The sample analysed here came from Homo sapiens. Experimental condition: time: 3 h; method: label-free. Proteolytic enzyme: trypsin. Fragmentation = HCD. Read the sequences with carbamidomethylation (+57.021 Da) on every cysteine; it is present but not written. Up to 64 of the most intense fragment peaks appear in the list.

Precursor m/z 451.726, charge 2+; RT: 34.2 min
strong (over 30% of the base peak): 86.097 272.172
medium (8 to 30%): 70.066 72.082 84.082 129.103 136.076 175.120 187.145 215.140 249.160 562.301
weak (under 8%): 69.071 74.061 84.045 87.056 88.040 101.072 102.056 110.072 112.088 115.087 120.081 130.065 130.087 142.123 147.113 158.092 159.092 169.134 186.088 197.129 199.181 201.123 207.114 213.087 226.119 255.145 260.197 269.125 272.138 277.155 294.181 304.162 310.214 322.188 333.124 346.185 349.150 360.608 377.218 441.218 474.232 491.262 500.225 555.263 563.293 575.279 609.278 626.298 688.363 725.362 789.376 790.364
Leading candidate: IYANM(ox)FK
Probability correct: 99%
Modified residues: oxidation on M5 | Monoisotopic mass: 901.4368 Da | Cleavages seen: 5 of 6 | From protein: Peptidyl-prolyl cis-trans isomerase FKBP5 (FKBP5, Q13451) | Protein's organism: Homo sapiens | Precursor neutral mass: 901.437 Da | Order taken from the database: I1-Y2
Ion assignments:
immonium L/I: 86.097
immonium Y: 136.076
a(2): 249.160
y(1)-H2O: 129.103
immonium K-NH3: 84.082
y(5)-CH4SO: 562.301
y(5): 626.298
y(1): 147.113
y(6)-CH4SO: 725.362
immonium F: 120.081
y(1)-NH3: 130.087
internal-ANM(ox): 333.124
y(2): 294.181
b(2): 277.155
y(3): 441.218
y(4): 555.263
internal-AN-CO: 158.092
y(4)-CH4SO: 491.262
immonium N: 87.056
y(3)-CH4SO: 377.218
internal-YAN: 349.150
internal-AN: 186.088
b(5): 609.278